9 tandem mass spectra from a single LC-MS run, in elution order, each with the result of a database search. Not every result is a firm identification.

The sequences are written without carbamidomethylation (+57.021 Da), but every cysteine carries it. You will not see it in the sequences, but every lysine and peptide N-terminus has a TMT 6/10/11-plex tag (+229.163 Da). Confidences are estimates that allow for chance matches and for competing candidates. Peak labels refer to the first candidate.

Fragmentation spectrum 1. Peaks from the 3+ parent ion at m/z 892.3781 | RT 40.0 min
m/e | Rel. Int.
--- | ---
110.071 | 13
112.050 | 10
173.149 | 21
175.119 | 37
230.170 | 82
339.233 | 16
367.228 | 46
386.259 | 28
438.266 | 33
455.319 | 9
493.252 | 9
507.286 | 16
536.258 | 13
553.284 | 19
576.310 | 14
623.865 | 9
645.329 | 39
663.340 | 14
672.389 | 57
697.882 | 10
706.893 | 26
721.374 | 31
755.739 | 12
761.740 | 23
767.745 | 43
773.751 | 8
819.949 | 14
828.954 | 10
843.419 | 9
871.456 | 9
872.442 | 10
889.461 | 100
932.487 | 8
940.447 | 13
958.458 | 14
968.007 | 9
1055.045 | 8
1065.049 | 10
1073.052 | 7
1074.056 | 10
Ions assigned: Imm-H 110.07, y1 175.12, cleaved tag 230.17, a1 339.23, b1 367.23, b2 438.27, internal PK 455.32, b3-H3PO4 507.29, y5-NH3 536.26, y5 553.28, y10^2 623.87, y11^2 672.39, y7 721.37, y14-H3PO4^2 819.95, y9-H2O 871.46, y9-NH3 872.44, y9 889.46
Best match: HAS[Phospho]S[Phospho]S[Phospho]PES[Phospho]PKPAPAPGSHR (0.99)
Matched intensity: 59% | Source protein: Serine/arginine repetitive matrix protein 2 (SRRM2, Q9UQ35) | Measured neutral mass: 2674.112 Da | Order not shown by the fragments: S3-S8, P11-A12, P13-A14, P15-H18

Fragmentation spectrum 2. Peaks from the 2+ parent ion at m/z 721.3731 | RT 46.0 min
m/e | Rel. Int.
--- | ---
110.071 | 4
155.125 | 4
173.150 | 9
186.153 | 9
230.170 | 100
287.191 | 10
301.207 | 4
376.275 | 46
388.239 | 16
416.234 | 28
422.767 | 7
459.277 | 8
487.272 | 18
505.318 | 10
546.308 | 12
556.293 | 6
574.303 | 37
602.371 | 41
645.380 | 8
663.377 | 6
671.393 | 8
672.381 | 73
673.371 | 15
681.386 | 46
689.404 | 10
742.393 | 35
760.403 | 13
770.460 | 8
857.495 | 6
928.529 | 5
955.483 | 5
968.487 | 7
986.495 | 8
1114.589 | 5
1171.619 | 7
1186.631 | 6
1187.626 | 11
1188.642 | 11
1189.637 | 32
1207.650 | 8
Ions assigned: cleaved tag 230.17, b1 287.19, y1 376.28, a2 388.24, b2 416.23, a3 459.28, b3 487.27, y2 505.32, a4 546.31, b4-H2O 556.29, b4 574.30, y3 602.37, a5 645.38, y4-H3PO4 671.39, prec-H3PO4^2 672.38, b5 673.37, b6-H3PO4 742.39, y5-H3PO4 770.46, y6-H3PO4 857.50, y7-H3PO4 928.53, b8-H3PO4 968.49
Best match: GEASVS[Phospho]PEK (0.99)
Matched intensity: 71% | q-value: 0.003 | Source protein: Treacle protein (TCOF1, Q13428) | Measured neutral mass: 1440.732 Da | Cleavage: one end was not made by the enzyme | Order not shown by the fragments: none

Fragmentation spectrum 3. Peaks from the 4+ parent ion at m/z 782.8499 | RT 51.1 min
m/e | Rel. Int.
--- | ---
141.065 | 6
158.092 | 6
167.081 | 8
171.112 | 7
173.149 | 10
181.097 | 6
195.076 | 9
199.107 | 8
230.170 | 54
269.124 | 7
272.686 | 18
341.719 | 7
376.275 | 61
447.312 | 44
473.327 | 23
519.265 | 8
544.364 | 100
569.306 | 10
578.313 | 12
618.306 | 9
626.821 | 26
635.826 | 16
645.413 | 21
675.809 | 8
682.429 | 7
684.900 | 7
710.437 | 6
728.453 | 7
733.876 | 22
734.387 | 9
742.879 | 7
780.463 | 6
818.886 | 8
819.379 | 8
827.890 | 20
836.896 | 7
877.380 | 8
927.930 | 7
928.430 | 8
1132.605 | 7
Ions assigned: internal TP-CO 171.11, internal TP-H2O 181.10, internal TP 199.11, cleaved tag 230.17, y3^2 272.69, b4-H3PO4^2 341.72, y1 376.28, y2 447.31, b6^2 519.27, y3 544.36, b8-H3PO4^2 578.31, b9-H3PO4^2 635.83, y4 645.41, b9-H2O^2 675.81, b4-H3PO4 682.43, y5-CH4SO 728.45, b13-H3PO4^2 836.90
Best match: RRAS[Phospho]WASEN[Deamidated]GETDAEGT[Phospho]QM[Oxidation]TPAK (0.90)
Matched intensity: 62% | Source protein: General transcription factor 3C polypeptide 1 (GTF3C1, Q12789) | Measured neutral mass: 3127.370 Da | Order not shown by the fragments: R1-A6, S7-M19

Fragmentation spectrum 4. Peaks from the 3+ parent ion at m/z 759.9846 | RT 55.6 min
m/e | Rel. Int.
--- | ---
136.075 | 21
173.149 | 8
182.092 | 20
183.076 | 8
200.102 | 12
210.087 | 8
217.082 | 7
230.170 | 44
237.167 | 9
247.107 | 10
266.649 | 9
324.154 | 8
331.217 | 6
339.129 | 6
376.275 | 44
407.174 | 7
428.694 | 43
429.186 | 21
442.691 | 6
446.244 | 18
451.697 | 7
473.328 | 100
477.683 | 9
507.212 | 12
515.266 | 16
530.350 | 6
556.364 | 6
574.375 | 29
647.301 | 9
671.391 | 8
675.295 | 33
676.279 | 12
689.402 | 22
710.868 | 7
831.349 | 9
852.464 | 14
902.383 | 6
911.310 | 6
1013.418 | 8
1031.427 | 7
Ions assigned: Imm-Y 136.08, internal AQ 200.10, internal DT 217.08, cleaved tag 230.17, y2^2 237.17, b1 331.22, y1 376.28, b2 446.24, y2 473.33, b3-H3PO4 515.27, y3-H2O 556.36, y3 574.38, y4-H2O 671.39, b4-H3PO4 675.30, y4 689.40, y5 852.46
Best match: TDS[Phospho]CSS[Phospho]AQAQYDTPK picked at isotope +1 (0.45); TDS[Phospho]CS[Phospho]SAQAQYDTPK picked at isotope +1 (0.30); TDSCS[Phospho]S[Phospho]AQAQYDTPK picked at isotope +1 (0.15)
Source protein: Discoidin, CUB and LCCL domain-containing protein 2 (DCBLD2, Q96PD2) | Measured neutral mass: 2276.932 Da (M+1 peak)

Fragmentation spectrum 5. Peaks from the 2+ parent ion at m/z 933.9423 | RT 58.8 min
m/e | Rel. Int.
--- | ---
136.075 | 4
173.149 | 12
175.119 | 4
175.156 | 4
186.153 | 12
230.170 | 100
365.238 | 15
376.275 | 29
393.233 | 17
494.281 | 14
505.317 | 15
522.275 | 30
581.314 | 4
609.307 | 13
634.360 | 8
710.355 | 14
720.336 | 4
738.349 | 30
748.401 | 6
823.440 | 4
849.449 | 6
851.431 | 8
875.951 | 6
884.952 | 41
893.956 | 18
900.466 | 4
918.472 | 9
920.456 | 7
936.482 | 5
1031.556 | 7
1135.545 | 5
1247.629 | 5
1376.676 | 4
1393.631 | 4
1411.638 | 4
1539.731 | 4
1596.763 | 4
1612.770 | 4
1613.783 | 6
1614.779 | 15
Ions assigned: Imm-Y 136.08, cleaved tag 230.17, a1 365.24, y1 376.28, b1 393.23, a2 494.28, y2 505.32, b2 522.28, y3 634.36, b4-H3PO4 720.34, y4 748.40, y5 849.45, prec-H3PO4^2 884.95, y6-H2O 918.47, b6-H3PO4 920.46, y6 936.48, y7-H2O 1031.56, b8-H3PO4 1135.55, y9-H3PO4 1247.63, y10-H3PO4 1376.68, b10-H3PO4 1393.63
Best match: YES[Phospho]Q[Deamidated]LSTNEEK (0.90)
Matched intensity: 66% | Source protein: Zinc transporter ZIP6 (SLC39A6, Q13433) | Measured neutral mass: 1865.870 Da | Order not shown by the fragments: S3-L5

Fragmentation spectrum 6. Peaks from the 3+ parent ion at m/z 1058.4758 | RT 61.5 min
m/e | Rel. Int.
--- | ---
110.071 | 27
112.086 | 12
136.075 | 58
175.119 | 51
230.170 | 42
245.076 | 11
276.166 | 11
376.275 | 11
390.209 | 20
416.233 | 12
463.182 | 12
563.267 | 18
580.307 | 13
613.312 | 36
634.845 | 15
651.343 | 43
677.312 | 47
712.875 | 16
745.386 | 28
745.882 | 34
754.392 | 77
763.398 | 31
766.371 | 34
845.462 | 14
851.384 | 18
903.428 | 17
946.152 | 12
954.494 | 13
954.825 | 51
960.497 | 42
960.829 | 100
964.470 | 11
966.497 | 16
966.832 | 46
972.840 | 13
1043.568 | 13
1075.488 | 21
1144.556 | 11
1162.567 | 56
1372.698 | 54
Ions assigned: Imm-R-NH3 112.09, y1 175.12, cleaved tag 230.17, y2 276.17, y3 390.21, b9-H3PO4^2 634.85, y6 677.31, y8 851.38, y9 964.47, b7 1043.57, y11-H2O 1144.56, y11 1162.57, y13 1372.70
Best match: LREQGTES[Phospho]RSS[Phospho]T[Phospho]PLPTISSSAENTR (0.30); LREQGTES[Phospho]RS[Phospho]ST[Phospho]PLPTISSSAENTR (0.25); LREQGTESRS[Phospho]S[Phospho]T[Phospho]PLPTISSSAENTR (0.10); LREQGTES[Phospho]RS[Phospho]S[Phospho]TPLPTISSSAENTR (0.05)
Measured neutral mass: 3172.406 Da

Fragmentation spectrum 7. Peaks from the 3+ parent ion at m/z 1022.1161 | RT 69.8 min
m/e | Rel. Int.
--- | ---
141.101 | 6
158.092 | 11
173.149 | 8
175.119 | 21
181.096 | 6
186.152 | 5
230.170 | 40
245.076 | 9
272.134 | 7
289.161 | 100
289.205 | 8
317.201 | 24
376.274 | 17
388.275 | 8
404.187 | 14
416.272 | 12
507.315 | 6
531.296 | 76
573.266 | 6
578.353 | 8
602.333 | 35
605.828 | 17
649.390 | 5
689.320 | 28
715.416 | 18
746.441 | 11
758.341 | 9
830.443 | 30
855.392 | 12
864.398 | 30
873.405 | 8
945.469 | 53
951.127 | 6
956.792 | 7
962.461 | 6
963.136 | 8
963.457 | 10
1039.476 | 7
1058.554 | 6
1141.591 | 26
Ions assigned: y1-NH3 158.09, y1 175.12, cleaved tag 230.17, y3-NH3 272.13, y3 289.16, a1 289.21, b1 317.20, a2 388.28, y4 404.19, b2 416.27, b3 531.30, y12-H3PO4^2 573.27, b4 602.33, y7 689.32, b5 715.42, y8-H2O 758.34, b6 830.44, y18-H3PO4^2 864.40, b7 945.47, b8 1058.55, b9-H3PO4 1141.59
Best match: SVDALDDLT[Phospho]PPSTAES[Phospho]GSRSPTSN[Deamidated]GGR (0.90)
Matched intensity: 78% | Source protein: Lipolysis-stimulated lipoprotein receptor (LSR, Q86X29) | Measured neutral mass: 3063.326 Da | Order not shown by the fragments: T9-S20, P21-S23

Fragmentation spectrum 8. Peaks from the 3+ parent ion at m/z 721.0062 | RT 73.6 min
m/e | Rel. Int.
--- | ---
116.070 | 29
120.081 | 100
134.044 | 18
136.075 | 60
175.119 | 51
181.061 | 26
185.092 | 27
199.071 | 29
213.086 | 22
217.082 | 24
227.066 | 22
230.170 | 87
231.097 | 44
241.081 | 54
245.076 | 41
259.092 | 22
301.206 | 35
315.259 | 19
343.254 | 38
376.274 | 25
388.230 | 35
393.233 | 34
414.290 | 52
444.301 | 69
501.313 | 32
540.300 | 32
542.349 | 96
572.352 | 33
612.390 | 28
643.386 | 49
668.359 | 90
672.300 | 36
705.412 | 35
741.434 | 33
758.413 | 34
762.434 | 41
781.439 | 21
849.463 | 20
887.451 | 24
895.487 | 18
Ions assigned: Imm-Y 136.08, y1 175.12, cleaved tag 230.17, b1 301.21, y4 388.23, b2 414.29, y5 501.31, b3 542.35, y6 572.35, y7 643.39, b4 705.41, y8 758.41, b5 762.43, b6 849.46, y9 887.45
Best match: ALQYGSES[Phospho]EEDAALAAAR (0.95); ALQYGS[Phospho]ESEEDAALAAAR (0.05)
Matched intensity: 43% | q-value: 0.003 | Source protein: Protein polybromo-1 (PBRM1, Q86U86) | Measured neutral mass: 2159.997 Da | Cleavage: one end was not made by the enzyme | Order not shown by the fragments: E7-E9

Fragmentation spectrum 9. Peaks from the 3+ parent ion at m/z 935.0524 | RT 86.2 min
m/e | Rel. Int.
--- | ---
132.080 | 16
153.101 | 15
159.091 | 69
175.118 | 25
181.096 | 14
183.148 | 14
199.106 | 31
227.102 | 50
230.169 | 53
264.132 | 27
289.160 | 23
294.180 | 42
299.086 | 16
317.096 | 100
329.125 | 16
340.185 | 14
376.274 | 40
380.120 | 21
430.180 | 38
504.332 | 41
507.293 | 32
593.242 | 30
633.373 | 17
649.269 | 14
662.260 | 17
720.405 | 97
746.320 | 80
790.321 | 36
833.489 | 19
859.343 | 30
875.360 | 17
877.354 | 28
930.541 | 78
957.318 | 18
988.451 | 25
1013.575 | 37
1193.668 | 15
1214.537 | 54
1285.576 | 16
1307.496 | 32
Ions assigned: Imm-W 159.09, y1 175.12, cleaved tag 230.17, y2 289.16, internal PCA 329.13, internal PEI 340.19, y5 649.27, y6 746.32, b5-H3PO4 790.32, y7 875.36, b6-H3PO4 877.35, b6-H2O 957.32, y8 988.45, y10 1214.54, y11 1285.58, b9-H3PO4 1307.50
Best match: CS[Phospho]DSQ[Deamidated]SWEDIAPEIEPCAENR (0.90)
Matched intensity: 38% | Source protein: TP53-binding protein 1 (TP53BP1, Q12888) | Measured neutral mass: 2802.135 Da | Order not shown by the fragments: C1-I10, P12-E13, C17-E19

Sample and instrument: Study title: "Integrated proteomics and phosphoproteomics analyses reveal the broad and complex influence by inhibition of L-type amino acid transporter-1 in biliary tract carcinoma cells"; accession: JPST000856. Sample source (organism): Homo sapiens. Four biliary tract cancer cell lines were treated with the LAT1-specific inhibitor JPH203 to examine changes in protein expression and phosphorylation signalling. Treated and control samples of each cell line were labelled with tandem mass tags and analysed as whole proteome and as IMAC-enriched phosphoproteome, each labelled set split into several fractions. Protease: trypsin. Measured on Q Exactive.